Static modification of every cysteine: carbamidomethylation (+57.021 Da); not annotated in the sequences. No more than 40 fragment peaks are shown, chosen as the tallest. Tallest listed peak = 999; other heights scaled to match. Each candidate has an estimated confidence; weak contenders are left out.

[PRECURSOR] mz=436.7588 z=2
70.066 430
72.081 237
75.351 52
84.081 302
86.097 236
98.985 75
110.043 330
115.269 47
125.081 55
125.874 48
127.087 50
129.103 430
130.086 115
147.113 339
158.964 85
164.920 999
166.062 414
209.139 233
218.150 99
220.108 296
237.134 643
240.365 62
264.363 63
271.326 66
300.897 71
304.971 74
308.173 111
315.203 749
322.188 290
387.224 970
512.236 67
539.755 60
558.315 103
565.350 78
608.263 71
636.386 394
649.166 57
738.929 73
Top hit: VHAHLPAK
Match probability: 99%
Also possible: nothing close
Mods: none; Formula: C40H65N13O9; Theoretical neutral mass: 871.5028 Da; Error: +0.3 ppm; Cleavages seen: 6 of 7; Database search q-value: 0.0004; Precursor neutral mass: 871.503 Da; Residues the ladder does not order: H4-L5
Peaks accounted for:
immonium P 70.07
immonium V 72.08
immonium K-NH3 84.08
immonium L/I 86.10
y1-H2O 129.10
y1-NH3 130.09
y1 147.11
a2 209.14
y2 218.15
b2 237.13
b3 308.17
y3 315.20
int AHL 322.19
y7^2+ 387.22
b5 558.32
y5 565.35
y6 636.39

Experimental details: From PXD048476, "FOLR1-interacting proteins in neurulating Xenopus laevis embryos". The biological material was derived from Xenopus laevis. Digestion was done with trypsin. Analysis was carried out on Q Exactive.